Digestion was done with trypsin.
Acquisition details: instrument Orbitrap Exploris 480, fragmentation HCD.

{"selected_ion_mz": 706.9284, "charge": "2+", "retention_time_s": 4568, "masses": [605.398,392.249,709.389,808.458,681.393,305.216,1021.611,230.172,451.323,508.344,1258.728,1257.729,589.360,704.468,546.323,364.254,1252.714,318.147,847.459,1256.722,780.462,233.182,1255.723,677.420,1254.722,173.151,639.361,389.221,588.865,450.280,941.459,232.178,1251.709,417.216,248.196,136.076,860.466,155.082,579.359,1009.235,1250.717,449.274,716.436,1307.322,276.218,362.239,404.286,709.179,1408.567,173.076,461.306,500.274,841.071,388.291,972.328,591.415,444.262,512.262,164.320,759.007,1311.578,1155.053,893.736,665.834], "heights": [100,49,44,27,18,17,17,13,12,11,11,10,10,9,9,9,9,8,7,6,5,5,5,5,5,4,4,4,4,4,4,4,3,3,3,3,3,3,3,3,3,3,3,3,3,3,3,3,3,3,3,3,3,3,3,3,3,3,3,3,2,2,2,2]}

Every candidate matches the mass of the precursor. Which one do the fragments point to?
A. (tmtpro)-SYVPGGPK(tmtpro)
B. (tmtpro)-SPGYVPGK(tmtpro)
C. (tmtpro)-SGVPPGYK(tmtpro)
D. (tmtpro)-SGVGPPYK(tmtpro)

Candidate B, (tmtpro)-SPGYVPGK(tmtpro). b and y ions matched to peaks: 5 for A, 9 for B, 4 for C and 4 for D.

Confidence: confident
Assigned peaks: 136.08 = Y immonium | 155.08 = internal PG | 305.22 = cleaved tag | 318.15 = internal PGY | 364.25 = a1 | 392.25 = b1 | 417.22 = internal PGYV | 451.32 = y1 | 461.31 = a2 | 508.34 = y2 | 546.32 = b3 | 605.40 = y3 | 681.39 = a4 | 704.47 = y4 | 709.39 = b4 | 780.46 = a5 | 808.46 = b5 | 1021.61 = y7